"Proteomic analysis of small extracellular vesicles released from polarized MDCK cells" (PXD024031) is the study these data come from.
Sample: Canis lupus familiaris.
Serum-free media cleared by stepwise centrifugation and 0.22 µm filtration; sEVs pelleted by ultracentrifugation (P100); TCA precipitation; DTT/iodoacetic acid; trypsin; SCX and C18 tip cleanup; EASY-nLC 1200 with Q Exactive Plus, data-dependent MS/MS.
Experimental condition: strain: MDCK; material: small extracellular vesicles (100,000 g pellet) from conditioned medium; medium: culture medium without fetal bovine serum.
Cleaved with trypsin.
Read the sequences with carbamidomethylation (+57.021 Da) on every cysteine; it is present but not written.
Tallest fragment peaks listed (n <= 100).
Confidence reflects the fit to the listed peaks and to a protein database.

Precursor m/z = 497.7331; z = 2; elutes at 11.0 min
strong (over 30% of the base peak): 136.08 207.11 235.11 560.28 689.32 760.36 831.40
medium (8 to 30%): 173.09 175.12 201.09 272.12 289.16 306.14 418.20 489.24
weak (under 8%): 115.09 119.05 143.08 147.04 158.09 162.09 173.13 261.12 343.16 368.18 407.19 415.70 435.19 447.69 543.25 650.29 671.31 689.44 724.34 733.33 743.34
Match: YAAEAAENR (confidence 99%)
Theoretical neutral mass: 993.4516 Da; Precursor mass error: +0.1 ppm; Measured neutral mass: 993.452 Da; Residues whose order the peaks leave open: none
Ion assignments: y1 at 175.12; y2 at 289.16; y3 at 418.20; y4 at 489.24; y5 at 560.28; y6 at 689.32; y7 at 760.36; y8 at 831.40; b2 at 235.11; b3 at 306.14; b4 at 435.19; y1-NH3 at 158.09; y5-NH3 at 543.25; y6-H2O at 671.31; y7-NH3 at 743.34; y8-H2O^2 at 407.19; a2 at 207.11; AA-CO internal at 115.09; AA internal at 143.08; AE-CO internal at 173.09; AE internal at 201.09; AAE internal at 272.12; AAEA internal at 343.16; imm(Y) at 136.08